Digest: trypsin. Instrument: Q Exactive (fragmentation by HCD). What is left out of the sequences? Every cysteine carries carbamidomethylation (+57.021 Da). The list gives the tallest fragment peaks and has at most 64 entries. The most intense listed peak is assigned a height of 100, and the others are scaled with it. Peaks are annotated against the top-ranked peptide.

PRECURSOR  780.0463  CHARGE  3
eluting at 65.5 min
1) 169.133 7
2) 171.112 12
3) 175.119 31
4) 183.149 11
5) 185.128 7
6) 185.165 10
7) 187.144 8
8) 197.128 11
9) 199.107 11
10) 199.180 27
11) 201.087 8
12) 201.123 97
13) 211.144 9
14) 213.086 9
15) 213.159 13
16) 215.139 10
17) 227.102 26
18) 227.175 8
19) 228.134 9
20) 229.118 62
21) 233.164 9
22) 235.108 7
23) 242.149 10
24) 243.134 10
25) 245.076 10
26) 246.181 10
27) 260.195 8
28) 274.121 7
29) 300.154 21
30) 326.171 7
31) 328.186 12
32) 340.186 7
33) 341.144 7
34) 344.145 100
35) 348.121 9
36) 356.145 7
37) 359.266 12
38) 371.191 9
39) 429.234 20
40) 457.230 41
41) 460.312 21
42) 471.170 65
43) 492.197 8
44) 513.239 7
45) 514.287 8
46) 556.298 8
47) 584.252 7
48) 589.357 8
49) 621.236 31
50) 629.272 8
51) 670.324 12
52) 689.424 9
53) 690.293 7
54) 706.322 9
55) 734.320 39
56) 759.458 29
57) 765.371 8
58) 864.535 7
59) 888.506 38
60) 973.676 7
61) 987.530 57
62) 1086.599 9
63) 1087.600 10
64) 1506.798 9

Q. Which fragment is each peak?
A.
246.181: y2 +VK
359.266: y3 +L
460.312: y4 +T
589.357: y5 +E
759.458: y7 +AV
888.506: y8 +E
274.121: b2 +LC
492.197: b4 +M(+15.99)A
621.236: b5 +E
734.320: b6 +L
670.324: b6-CH4SO
706.322: a6

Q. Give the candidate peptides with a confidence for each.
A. LCM(+15.99)AELPEEDFVEAVETLVK
How sure: firm, 99%

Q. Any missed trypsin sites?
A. Count: 0.

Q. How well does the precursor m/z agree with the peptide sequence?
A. The theoretical value, m/z 780.0446, yields a relative error of +2.2 ppm.

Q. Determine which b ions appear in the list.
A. b2, b4, b5 and b6.

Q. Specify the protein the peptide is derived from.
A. branched-chain-amino-acid transaminase (H8909_07300, A0ABR7KBH3, Catenibacterium faecis), residues 100 to 119.